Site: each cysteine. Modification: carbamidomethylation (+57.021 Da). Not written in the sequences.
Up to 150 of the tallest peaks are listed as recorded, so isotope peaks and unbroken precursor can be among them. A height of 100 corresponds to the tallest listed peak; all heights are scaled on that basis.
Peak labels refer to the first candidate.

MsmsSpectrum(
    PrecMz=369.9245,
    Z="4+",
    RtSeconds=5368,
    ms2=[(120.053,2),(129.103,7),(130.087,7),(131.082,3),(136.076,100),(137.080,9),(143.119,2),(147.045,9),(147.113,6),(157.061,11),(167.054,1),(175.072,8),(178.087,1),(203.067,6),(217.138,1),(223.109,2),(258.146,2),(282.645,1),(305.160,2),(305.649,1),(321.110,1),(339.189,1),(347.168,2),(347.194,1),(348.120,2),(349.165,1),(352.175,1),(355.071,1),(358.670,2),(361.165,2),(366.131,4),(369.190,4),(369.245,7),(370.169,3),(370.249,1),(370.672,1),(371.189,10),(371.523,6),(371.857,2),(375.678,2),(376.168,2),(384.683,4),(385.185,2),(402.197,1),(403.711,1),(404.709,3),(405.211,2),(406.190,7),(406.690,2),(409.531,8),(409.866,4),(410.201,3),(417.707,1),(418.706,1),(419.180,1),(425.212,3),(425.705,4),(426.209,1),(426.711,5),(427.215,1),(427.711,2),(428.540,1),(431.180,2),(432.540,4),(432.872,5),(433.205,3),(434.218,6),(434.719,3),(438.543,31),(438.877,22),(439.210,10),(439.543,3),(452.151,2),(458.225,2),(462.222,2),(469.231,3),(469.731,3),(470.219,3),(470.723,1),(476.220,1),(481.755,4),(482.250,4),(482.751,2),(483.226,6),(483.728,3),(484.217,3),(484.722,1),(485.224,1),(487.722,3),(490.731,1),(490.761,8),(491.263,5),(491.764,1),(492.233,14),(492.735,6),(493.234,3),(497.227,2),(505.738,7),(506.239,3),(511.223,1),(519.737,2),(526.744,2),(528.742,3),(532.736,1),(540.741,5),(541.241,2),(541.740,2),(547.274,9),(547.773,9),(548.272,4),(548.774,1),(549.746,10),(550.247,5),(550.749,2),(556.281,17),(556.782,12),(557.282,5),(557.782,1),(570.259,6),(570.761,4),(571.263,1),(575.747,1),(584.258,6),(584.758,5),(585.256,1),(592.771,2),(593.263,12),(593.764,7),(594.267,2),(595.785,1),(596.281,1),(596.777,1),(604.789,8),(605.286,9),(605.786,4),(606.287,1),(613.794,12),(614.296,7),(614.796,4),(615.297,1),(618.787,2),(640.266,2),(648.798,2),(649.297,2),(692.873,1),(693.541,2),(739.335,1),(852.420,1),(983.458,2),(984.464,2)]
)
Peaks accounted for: y1 +K (147.113), y6^2+ (349.165), y7^2+ +A (384.683), y8^2+ +V (434.218), y9^2+ +I (490.761), y10^2+ +M (556.281), y11^2+ +D (613.794), b3 +YSD (366.131), y1-18 (129.103), y1-17 (130.087), y7-18^2+ (375.678), y7-17^2+ (376.168), y8-18^2+ (425.212), y8-17^2+ (425.705), y9-18^2+ (481.755), y9-17^2+ (482.250), y10-18^2+ (547.274), y11-18^2+ (604.789), y11-17^2+ (605.286), y12-17^2+ (648.798), b3-18 (348.120), a2 (223.109), internal SD-28 (175.072), internal SD (203.067), immonium Y (136.076), immonium Y isotope (137.080), y7^2+ isotope (385.185), y8-17^2+ isotope (426.209), y8^2+ isotope (434.719), y9-17^2+ isotope (482.751), y9^2+ isotope (491.263), y9^2+ 2nd isotope (491.764), y10-18^2+ isotope (547.773), y10-18^2+ 2nd isotope (548.272), y10-18^2+ 3rd isotope (548.774), y10^2+ isotope (556.782), y10^2+ 2nd isotope (557.282), y10^2+ 3rd isotope (557.782), y11-17^2+ isotope (605.786), y11-17^2+ 2nd isotope (606.287), y11^2+ isotope (614.296), y11^2+ 2nd isotope (614.796), y11^2+ 3rd isotope (615.297), y12-17^2+ isotope (649.297)
Suggested sequence: YSDMIVAAIQAEK, carrying a calcium ion in place of two protons (+37.947 Da) at an undetermined site - 0.90
Source protein: Histone H1.0 (H1-0, P07305)
Species: Homo sapiens
Neutral mass: 1475.669 Da

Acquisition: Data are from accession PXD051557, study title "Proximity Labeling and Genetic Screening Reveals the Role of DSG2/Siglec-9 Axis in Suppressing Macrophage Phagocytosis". The sample was obtained from Homo sapiens. The sample: strain: A375 melanoma cell line; material: cells; extract: streptavidin enrichment of biotinylated proteins. Digestion of the proteins employed trypsin. Tandem mass spectra were obtained on Q Exactive by means of HCD fragmentation.